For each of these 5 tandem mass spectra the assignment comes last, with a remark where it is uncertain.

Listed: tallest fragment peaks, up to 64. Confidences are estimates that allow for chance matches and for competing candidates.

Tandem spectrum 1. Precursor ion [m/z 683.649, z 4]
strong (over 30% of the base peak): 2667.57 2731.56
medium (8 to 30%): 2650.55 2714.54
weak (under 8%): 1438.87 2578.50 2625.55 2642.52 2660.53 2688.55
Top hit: HAKRVTIM[Oxidation]PKDIQLARRIRGERA [uncertain, 60%]
Ion assignments: y12 = 1438.87, b22-NH3 = 2625.55, b22 = 2642.52, precursor = 2731.56

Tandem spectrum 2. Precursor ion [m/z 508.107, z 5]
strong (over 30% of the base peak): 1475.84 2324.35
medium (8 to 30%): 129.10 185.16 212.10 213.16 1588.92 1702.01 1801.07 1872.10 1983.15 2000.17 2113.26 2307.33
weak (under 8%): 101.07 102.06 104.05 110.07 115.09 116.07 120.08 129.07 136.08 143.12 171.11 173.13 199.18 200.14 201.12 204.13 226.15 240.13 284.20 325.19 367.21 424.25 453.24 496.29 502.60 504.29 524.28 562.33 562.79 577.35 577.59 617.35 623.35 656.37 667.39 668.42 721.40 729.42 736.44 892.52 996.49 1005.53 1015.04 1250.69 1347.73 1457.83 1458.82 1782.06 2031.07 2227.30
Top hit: VLPNIQAVLLPKKTESHHKAKGK [secure, 99%]
Stretches of unproven order: V1-L2, P11-K12, K13-E15, S16-H17, H18-K21, G22-K23
Ion assignments: imm. Q = 101.07, imm. E = 102.06, imm. H = 110.07, y1-H2O = 129.10, internal-AV-CO = 143.12, internal-AV = 171.11, a2 = 185.16, internal-KA = 200.14, y2 = 204.13, internal-PN = 212.10, b2 = 213.16, internal-PK = 226.15, internal-AVL = 284.20, internal-LPN = 325.19, b4 = 424.25, internal-PNIQ = 453.24, y11-NH3(2+) = 617.35, internal-PNIQAV = 623.35, y18(3+) = 667.39, y6 = 668.42, y13-H2O(2+) = 729.42, b7 = 736.44, y8 = 892.52, y11 = 1250.69, y13-H2O = 1457.83, y13-NH3 = 1458.82, y13 = 1475.84, y14 = 1588.92, y15 = 1702.01, y16 = 1801.07, y17 = 1872.10, y18-NH3 = 1983.15, y18 = 2000.17, y19 = 2113.26, y20 = 2227.30, y21-NH3 = 2307.33, y21 = 2324.35

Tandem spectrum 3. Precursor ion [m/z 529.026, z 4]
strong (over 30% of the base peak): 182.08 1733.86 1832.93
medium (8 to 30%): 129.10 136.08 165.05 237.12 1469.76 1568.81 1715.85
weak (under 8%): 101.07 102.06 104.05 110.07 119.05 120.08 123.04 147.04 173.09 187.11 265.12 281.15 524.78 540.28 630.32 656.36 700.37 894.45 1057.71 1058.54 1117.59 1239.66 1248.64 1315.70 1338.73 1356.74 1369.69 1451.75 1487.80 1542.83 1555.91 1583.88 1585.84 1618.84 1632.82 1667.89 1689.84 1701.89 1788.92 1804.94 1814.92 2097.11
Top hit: TYTEHAKRKTVTAMDVVY [probable, 90%]
Organism: Homo sapiens
Stretches of unproven order: T1-Y2, T3-A13
Ion assignments: imm. E = 102.06, imm. M = 104.05, imm. H = 110.07, imm. Y = 136.08, internal-TA = 173.09, y1 = 182.08, a2 = 237.12, b2 = 265.12, y2 = 281.15, b14(3+) = 540.28, b12-NH3(2+) = 700.37, b13 = 1487.80, b14 = 1618.84, b15-H2O = 1715.85, b15 = 1733.86, a16 = 1804.94, b16-H2O = 1814.92, b16 = 1832.93

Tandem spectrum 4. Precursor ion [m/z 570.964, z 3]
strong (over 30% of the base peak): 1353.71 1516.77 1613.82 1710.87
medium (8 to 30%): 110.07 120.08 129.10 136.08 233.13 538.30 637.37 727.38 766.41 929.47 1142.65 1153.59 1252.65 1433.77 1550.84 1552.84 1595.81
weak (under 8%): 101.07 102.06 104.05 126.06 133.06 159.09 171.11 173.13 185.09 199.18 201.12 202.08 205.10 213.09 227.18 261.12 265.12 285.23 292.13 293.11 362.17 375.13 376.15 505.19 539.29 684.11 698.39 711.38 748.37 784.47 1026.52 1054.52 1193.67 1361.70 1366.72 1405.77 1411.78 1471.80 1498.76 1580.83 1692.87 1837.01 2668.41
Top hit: PPYTVVYFPVRGRC[Carbamidomethyl] [probable, 90%]
Organism: Homo sapiens
Stretches of unproven order: Y7-C14
Ion assignments: imm. F = 120.08, imm. Y = 136.08, internal-TV-CO = 173.13, internal-TV = 201.12, internal-PY-CO = 233.13, internal-PY = 261.12, internal-YT = 265.12, internal-PYT = 362.17, y8 = 1054.52, y9 = 1153.59, y10 = 1252.65, y11 = 1353.71, y12-H2O = 1498.76, y12 = 1516.77, y13-H2O = 1595.81, y13 = 1613.82, precursor = 1710.87

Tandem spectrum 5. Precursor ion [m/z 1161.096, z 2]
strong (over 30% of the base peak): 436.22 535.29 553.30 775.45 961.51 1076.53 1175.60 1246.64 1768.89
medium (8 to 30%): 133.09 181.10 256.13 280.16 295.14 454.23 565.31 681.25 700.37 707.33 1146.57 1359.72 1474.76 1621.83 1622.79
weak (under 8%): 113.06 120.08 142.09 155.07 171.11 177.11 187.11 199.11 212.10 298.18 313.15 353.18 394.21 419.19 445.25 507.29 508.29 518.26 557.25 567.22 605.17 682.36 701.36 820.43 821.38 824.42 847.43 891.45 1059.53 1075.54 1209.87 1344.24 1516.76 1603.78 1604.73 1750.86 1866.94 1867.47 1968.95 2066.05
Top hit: [Acetyl]-VNPTVFFDIAVDGEPLGRVSF [secure, 99%]
Organism: Homo sapiens
Stretches of unproven order: G13-E14, P15-L16, R18-F21
Ion assignments: imm. F = 120.08, b1 = 142.09, internal-AV = 171.11, internal-PT-H2O = 181.10, internal-VS = 187.11, internal-PT = 199.11, internal-NP = 212.10, b2 = 256.13, internal-PTV-H2O = 280.16, internal-NPT-H2O = 295.14, internal-PTV = 298.18, internal-NPT = 313.15, b3 = 353.18, b4-H2O = 436.22, internal-PTVF = 445.25, b4 = 454.23, y4 = 508.29, b5-H2O = 535.29, b5 = 553.30, y5 = 565.31, b6-H2O = 682.36, b6 = 700.37, internal-PTVFFD = 707.33, y7 = 775.45, b7 = 847.43, y9 = 961.51, b9 = 1075.54, y10 = 1076.53, b10 = 1146.57, y11 = 1175.60, y12 = 1246.64, y13 = 1359.72, y14 = 1474.76, y15 = 1621.83, y16-H2O = 1750.86, y16 = 1768.89, y19 = 2066.05

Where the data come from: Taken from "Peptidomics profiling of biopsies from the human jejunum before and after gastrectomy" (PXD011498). Organism: Homo sapiens. The study asks whether the peptide hormone content of the human jejunum changes after total gastrectomy, which could explain the raised plasma GLP-1 and PYY seen after surgery. Jejunal biopsies taken at surgery were compared with endoscopic biopsies from the same site after surgery, using intact-peptide LC-MS/MS. Prep note: protease digestion skipped. Mass spectrometer: Q Exactive.